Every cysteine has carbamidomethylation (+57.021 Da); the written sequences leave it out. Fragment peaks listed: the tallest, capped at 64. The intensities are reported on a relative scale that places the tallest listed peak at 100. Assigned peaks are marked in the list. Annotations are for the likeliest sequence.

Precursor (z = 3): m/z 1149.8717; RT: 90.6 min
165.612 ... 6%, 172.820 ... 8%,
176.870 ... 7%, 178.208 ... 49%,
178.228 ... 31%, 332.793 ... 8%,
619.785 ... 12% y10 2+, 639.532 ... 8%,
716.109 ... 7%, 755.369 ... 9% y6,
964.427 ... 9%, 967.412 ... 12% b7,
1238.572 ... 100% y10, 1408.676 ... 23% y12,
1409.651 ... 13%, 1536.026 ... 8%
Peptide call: VSDYEMK(gg)LM(ox)DLDVEQLGIPEQEYSCVVK (0.50); VSDYEM(ox)K(gg)LMDLDVEQLGIPEQEYSCVVK (0.10)
Localization is not certain.

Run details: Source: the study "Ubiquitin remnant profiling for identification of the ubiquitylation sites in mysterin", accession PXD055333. Material from Homo sapiens was analysed. Experimental condition: strain: HEK293T; material: cells; genotype: mysterin RING finger mutant (H4014N) overexpression; extract: K-ε-GG ubiquitin remnant peptide enrichment. Peptides were produced with trypsin as the protease. Instrument = Orbitrap Fusion Lumos; fragmentation = HCD.